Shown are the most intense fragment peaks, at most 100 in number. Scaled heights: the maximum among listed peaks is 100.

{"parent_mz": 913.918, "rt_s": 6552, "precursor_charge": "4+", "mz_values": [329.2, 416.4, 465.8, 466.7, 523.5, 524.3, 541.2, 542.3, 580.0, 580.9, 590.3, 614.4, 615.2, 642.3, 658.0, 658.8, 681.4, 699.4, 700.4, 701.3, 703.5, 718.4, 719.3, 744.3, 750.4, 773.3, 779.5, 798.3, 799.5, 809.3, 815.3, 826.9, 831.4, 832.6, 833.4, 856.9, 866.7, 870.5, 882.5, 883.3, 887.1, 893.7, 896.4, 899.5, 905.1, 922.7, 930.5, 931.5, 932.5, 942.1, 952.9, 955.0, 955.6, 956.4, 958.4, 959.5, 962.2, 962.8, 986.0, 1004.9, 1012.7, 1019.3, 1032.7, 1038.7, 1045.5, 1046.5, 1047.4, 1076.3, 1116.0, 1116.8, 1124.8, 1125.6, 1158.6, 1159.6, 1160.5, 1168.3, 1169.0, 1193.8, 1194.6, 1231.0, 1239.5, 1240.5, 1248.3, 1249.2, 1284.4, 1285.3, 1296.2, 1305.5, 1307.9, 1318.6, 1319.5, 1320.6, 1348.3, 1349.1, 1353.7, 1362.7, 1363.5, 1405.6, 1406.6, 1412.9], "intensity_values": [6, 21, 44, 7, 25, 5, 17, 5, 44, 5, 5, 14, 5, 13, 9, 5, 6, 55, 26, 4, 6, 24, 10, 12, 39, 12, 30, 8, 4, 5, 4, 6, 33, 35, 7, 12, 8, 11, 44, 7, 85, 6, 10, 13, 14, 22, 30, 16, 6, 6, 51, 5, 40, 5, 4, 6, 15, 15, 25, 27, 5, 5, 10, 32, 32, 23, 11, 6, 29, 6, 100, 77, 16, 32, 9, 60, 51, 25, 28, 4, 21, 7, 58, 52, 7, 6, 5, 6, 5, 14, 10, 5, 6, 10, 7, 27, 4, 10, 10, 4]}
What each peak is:
329.2 → y3
416.4 → b5++
541.2 → y5
542.3 → y5 isotope
590.3 → b3
642.3 → y6
681.4 → y7-H2O
699.4 → y7
700.4 → y7 isotope
718.4 → b4
719.3 → b4 isotope
750.4 → y20+++
798.3 → y8
799.5 → y8 isotope
831.4 → b5
832.6 → y22+++
905.1 → y16++
930.5 → b6
931.5 → b6 isotope
958.4 → y9
962.2 → y17++
1045.5 → b7
1046.5 → b7 isotope
1124.8 → y20++
1158.6 → b8
1168.3 → y21++
1248.3 → y22++ or b19++
1318.6 → b9
1319.5 → b9 isotope
1348.3 → b21++
1405.6 → b10
1406.6 → b10 isotope
Sequence: [TMT6plex]-AC[Carbamidomethyl]EQLVDLC[Carbamidomethyl]SPDLNPC[Carbamidomethyl]QHEAQC[Carbamidomethyl]VGTPDGPR
Confidence: firm, 99%
Next best: none
Elemental formula: C146[13C]4H239N44[15N]O53S4
Calculated mass: 3651.6377 Da
Matched intensity: 39%
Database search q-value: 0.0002
Organism: Homo sapiens
Observed mass: 3651.643 Da
Residues whose order the peaks leave open: A1-E3, P11-L13, P15-Q21, P26-D27, G28-R30

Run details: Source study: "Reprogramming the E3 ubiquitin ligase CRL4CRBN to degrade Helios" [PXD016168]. Source species: Homo sapiens. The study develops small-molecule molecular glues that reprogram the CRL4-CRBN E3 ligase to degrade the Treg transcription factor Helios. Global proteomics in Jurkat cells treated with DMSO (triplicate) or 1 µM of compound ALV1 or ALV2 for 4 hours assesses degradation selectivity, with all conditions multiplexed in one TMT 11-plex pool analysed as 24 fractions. The sample: run type: fraction series; strain: Jurkat; material: cells; health: T-cell acute lymphoblastic leukemia cell line; time: 4 hours; tmt channels: vehicle (DMSO) x3, ALV1 1 µM, ALV2 1 µM; fraction: 1. The peptides result from digestion with trypsin. Spectra from Orbitrap Fusion Lumos, fragmentation method CID. MS2 resolution: low (0.5 m/z tolerance).